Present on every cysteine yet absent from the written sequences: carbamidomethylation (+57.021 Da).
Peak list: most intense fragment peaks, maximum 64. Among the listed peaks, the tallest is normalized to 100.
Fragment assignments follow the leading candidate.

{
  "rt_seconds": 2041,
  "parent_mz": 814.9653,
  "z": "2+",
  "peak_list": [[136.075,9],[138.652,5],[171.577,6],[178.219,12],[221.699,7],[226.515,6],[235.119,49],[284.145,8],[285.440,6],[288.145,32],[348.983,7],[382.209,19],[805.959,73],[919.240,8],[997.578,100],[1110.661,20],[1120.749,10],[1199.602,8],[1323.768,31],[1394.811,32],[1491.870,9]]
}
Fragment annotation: 997.578 y(10), 1110.661 y(11), 1323.768 y(13), 1394.811 y(14), 1491.870 y(15), 235.119 b(2), 288.145 b(3)-H2O, 805.959 precursor-H2O²⁺, 382.209 int. PANV
Candidates: {"HPANVIPIAGTVNVAR": "probable, 90%"}
PTMs: none
Theoretical neutral mass: 1627.9158 Da
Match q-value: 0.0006
Taxon: Flavobacterium johnsoniae
Observed mass: 1627.916 Da
Order taken from the database: N4-V5, P7-R16

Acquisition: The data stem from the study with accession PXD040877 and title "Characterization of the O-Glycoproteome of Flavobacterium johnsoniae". The analysed material came from Flavobacterium johnsoniae UW101. Sample details: strain: UW101; extract: SDS-PAGE gel bands, trypsin digest. Enzyme used for proteolysis: trypsin. Instrument used: Orbitrap Fusion Lumos.